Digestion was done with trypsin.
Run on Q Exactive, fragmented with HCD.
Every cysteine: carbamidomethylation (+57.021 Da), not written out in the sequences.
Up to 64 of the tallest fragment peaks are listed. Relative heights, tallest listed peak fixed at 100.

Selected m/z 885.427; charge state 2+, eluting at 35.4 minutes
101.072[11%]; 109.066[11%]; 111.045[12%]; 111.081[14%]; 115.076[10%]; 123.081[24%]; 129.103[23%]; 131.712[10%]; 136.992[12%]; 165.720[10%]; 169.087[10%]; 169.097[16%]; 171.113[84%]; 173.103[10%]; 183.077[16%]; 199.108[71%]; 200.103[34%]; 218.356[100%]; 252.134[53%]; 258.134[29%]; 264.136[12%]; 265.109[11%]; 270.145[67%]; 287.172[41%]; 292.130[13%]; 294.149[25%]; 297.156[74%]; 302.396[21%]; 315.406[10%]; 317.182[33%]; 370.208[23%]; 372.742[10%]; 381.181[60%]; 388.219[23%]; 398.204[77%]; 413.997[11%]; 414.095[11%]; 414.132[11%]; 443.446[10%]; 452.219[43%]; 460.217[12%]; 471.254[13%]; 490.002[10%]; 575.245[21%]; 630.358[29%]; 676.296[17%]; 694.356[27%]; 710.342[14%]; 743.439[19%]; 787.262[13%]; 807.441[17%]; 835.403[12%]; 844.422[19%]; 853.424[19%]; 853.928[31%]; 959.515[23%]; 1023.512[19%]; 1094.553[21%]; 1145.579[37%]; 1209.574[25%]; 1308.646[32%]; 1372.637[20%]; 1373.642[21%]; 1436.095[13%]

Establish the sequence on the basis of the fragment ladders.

The precursor ion at m/z 885.427 carries charge 2+, so its neutral mass is 1768.839 Da.

y fragments, read from the C-terminus, starting with one water and one proton (19.018):
y2 294.149: +275.131 = a gap, perhaps F + Q, or K + M(+15.99)
y3 381.181: +87.032 = S
y4 452.219: +71.038 = A
y ion 694.356: +242.137 = a gap, perhaps E + L/I, or K + N
y ion 807.441: +113.085 = L/I
y ion 1023.512: +216.071 = a gap, perhaps D + T, or E + S
y ion 1094.553: +71.041 = A
y ion 1209.574: +115.021 = D
y ion 1372.637: +163.063 = Y
Delta mass, final y ion to intact peptide (MH+): 397.21 = residues not identified by this step

b series (read from the N-terminus; start 1.007, a proton):
b2 199.108: +198.101 = a gap, perhaps P + T
b3 270.145: +71.037 = A
b4 398.204: +128.059 = Q
b6 676.296: +278.092 = a gap, perhaps D + Y, or F + M, or M + M(+15.99)

The steps fix [198.101 Da]AQYDA[216.071 Da]L[242.137 Da]AS[275.131 Da], where a mass stands for residues that they leave open. Leu and Ile weigh the same, so both are written L.

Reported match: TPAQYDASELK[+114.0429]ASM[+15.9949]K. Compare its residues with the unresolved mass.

TP weighs 198.100, for the gap of 198.101.
SE weighs 216.075, for the gap of 216.071.
K[+114.0429] weighs 242.138, for the gap of 242.137.
M[+15.9949]K weighs 275.130, for the gap of 275.131.
The peptide's calculated mass is 1768.830 Da.

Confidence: 99%
Annotation:
m/z 294.15: y2
m/z 381.18: y3
m/z 452.22: y4
m/z 694.36: y5
m/z 807.44: y6
m/z 1023.51: y8
m/z 1094.55: y9
m/z 1209.57: y10
m/z 1372.64: y11
m/z 199.11: b2
m/z 270.15: b3
m/z 398.20: b4
m/z 676.30: b6
m/z 129.10: y1-H2O
m/z 317.18: y3-CH4SO
m/z 388.22: y4-CH4SO
m/z 630.36: y5-CH4SO
m/z 743.44: y6-CH4SO
m/z 959.52: y8-CH4SO
m/z 1145.58: y10-CH4SO
m/z 1308.65: y11-CH4SO
m/z 252.13: b3-H2O
m/z 171.11: a2
m/z 370.21: a4
m/z 853.42: precursor-CH4SO²⁺
m/z 297.16: internal-PAQ
m/z 460.22: internal-PAQY
m/z 575.25: internal-PAQYD
m/z 101.07: imm. Q
m/z 853.93: precursor-CH4SO²⁺ iso1
m/z 1373.64: y11 iso1